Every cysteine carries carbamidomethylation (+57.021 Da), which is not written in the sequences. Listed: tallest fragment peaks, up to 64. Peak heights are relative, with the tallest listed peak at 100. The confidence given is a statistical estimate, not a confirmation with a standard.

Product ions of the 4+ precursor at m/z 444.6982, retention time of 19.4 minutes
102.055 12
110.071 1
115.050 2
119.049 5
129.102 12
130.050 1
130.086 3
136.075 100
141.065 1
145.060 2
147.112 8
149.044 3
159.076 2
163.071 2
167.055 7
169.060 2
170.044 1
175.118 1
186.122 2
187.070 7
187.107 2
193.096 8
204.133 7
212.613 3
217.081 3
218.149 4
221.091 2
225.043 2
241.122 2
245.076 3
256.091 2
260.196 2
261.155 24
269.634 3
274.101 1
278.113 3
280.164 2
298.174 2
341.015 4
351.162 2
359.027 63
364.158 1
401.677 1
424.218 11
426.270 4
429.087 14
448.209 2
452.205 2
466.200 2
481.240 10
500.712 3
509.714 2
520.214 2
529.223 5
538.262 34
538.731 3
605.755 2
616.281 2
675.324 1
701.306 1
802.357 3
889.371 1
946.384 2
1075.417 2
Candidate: KKDEDEGESGYGGYGGK (almost certain)
PTMs: none | Formula: C74H110N20O31 | Error: -0.5 ppm | Matched intensity: 67% | Protein: Uncharacterized protein (AXG93_1998s1250, A0A176VPV7) | Organism: Marchantia polymorpha
Peak identities: y1 (147.112), y2 (204.133), y3 (261.155), y4 (424.218), y4++ (212.613), y5 (481.240), y5++ (241.122), y6 (538.262), y6++ (269.634), y7++ (351.162), b2++ (129.102), b7 (802.357), b7++ (401.677), b8++ (466.200), b9++ (509.714), y1-NH3 (130.086), y2-H2O (186.122), y2-NH3 (187.107), b9-H2O++ (500.712), b10-H2O++ (529.223), GG internal (115.050), SG internal (145.060), EG-CO internal (159.076), EG-H2O internal (169.060), EG internal (187.070), GY-CO internal (193.096), ES internal (217.081), GY internal (221.091), DE internal (245.076), GES-H2O internal (256.091), GES internal (274.101), GYG internal (278.113), imm E (102.055), imm Y (136.075)

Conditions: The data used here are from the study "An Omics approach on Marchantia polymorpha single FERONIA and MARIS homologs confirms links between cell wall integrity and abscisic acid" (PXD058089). organism=Marchantia polymorpha. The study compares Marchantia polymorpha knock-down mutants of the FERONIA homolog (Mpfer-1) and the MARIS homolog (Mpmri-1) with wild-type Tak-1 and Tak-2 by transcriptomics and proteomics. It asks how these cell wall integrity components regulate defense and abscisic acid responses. Recorded for this sample: run type: fraction series; material: thallus with rhizoids; pooled conditions: Tak-1, Tak-2, Mpfer-1, Mpmri-1; extract: strong cation exchange fractionation; fraction: SCX fraction 7. Cleavage enzyme: trypsin. MS/MS on Q Exactive Plus, fragmentation by HCD.